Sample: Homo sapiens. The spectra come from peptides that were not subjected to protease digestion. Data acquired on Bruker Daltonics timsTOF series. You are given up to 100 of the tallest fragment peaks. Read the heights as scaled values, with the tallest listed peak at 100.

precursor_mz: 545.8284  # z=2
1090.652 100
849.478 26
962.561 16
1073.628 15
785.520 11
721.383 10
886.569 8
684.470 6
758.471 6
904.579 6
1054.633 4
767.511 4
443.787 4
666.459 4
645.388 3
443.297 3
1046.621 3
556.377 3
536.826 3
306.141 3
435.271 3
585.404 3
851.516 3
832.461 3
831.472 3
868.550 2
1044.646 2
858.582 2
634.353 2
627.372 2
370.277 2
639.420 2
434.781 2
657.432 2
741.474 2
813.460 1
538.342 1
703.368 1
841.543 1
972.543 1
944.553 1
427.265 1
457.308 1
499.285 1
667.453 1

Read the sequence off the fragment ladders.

A neutral mass of 1089.642 Da follows from the precursor at m/z 545.8284 with charge 2+.

Beginning at water plus a proton (19.018), read the y ions from the C-terminus:
y2 306.141: +287.123 = a gap that could be M + R, or T + W
y? 634.353: +328.212 = a gap, not read here
y? 721.383: +87.030 = S
y? 849.478: +128.095 = K
y? 962.561: +113.083 = L/I
Mass difference, last y ion to MH+: 128.09 = K

b series, read from the N-terminus, starting from a proton (1.007):
b? 370.277: +369.270 = a gap, not read here
b? 457.308: +87.031 = S
b? 585.404: +128.096 = K
b? 684.470: +99.066 = V
b? 785.520: +101.050 = T
b? 886.569: +101.049 = T
From the last b ion to the whole peptide (MH+, less water): 186.07 = W

Calculated mass 1089.655 Da; matched peptide KLKSKVTTW. These steps cannot tell L from I.

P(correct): 99%
Ion assignments: 306.141 is y2; 370.277 is b3; 434.781 is b8-H2O++; 435.271 is b8-NH3++; 443.297 is internal-KSKV; 443.787 is b8++; 457.308 is b4; 536.826 is p-H2O++; 585.404 is b5; 634.353 is y5; 666.459 is b6-H2O; 667.453 is b6-NH3; 684.470 is b6; 703.368 is y6-H2O; 721.383 is y6; 767.511 is b7-H2O; 785.520 is b7; 831.472 is y7-H2O; 849.478 is y7; 858.582 is a8; 868.550 is b8-H2O; 886.569 is b8; 944.553 is y8-H2O; 962.561 is y8; 1090.652 is p